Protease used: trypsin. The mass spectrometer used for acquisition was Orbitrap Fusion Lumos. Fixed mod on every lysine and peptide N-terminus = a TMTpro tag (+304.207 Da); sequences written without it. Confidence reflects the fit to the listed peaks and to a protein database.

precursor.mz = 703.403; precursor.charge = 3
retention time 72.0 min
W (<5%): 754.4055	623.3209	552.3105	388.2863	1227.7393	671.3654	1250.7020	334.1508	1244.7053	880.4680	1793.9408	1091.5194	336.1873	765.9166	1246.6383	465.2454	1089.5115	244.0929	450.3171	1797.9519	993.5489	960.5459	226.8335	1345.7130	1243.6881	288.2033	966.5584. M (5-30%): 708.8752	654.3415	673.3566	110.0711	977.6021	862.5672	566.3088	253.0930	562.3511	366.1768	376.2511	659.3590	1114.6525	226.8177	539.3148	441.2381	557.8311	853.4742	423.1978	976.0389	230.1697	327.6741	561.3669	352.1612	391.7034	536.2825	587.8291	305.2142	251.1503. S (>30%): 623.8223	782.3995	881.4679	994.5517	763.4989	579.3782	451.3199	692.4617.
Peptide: AYDQVLHDVAIQK
Confidence: near certain, 99%
Close rivals: -
Modifications: only the fixed ones | Intensity explained: 85% | Backbone bonds with an ion: 12 of 12 | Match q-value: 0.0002 | Observed mass: 2107.187 Da
Explained peaks: b8^2 at 623.8223 | b4 at 782.3995 | b5 at 881.4679 | b6 at 994.5517 | y4 at 763.4989 | y2 at 579.3782 | y1 at 451.3199 | y3 at 692.4617 | b10^2 at 708.8752 | b3 at 654.3415 | b9^2 at 673.3566 | Imm-H at 110.0711 | y6 at 977.6021 | y5 at 862.5672 | b7^2 at 566.3088 | int HD at 253.0930 | y2-NH3 at 562.3511 | int LHD at 366.1768 | b1 at 376.2511 | y7 at 1114.6525 | b2 at 539.3148 | y7^2 at 557.8311 | a5 at 853.4742 | int HDVA at 423.1978 | y2-H2O at 561.3669 | int HDV at 352.1612 | whole tag at 305.2142 | int LH at 251.1503 | a4 at 754.4055 | y8 at 1227.7393 | b8 at 1246.6383 | int VLHD at 465.2454 | int DQ at 244.0929 | b9 at 1345.7130 | a6 at 966.5584